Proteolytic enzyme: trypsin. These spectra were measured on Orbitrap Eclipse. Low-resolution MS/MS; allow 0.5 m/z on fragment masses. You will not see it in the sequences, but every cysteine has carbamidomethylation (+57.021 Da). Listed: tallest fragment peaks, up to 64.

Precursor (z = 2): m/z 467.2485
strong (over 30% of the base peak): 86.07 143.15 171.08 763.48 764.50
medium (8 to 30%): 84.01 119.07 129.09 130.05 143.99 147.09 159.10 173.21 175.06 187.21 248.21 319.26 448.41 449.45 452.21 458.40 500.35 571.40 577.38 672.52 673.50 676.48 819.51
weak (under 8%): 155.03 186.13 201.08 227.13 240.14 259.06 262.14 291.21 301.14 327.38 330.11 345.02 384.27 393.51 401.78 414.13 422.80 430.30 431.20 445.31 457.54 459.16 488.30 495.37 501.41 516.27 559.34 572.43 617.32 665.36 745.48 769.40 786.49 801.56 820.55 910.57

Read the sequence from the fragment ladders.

Charge 2+ and m/z 467.2485 put the neutral mass of the precursor at 932.482 Da.

y series, read from the C-terminus, beginning at water plus a proton (19.018):
y1 147.09: +128.07 = K/Q
y2 248.21: +101.12 = T
y3 319.26: +71.05 = A
y4 448.41: +129.15 = E
y5 577.38: +128.97 = E
y6 676.48: +99.10 = V
y7 763.48: +87.00 = S
Remainder from the last y ion to MH+: 170.01 = tentatively A + V, or G + L/I, order unknown

Partial sequence: [170.01 Da]SVEEAT(K/Q).

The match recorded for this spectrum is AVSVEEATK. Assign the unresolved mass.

170.01 = AV (calculated 170.106)
Total: 932.481 Da calculated, 932.482 Da from the precursor.

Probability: 0.99
What each peak is: 129.09 y1-H2O | 143.15 a2 | 147.09 y1 | 171.08 b2 | 240.14 b3-H2O | 248.21 y2 | 319.26 y3 | 430.30 y4-H2O | 448.41 y4 | 458.40 precursor-H2O++ | 559.34 y5-H2O | 577.38 y5 | 676.48 y6 | 745.48 y7-H2O | 763.48 y7 | 764.50 y7 M+1 | 769.40 b8-H2O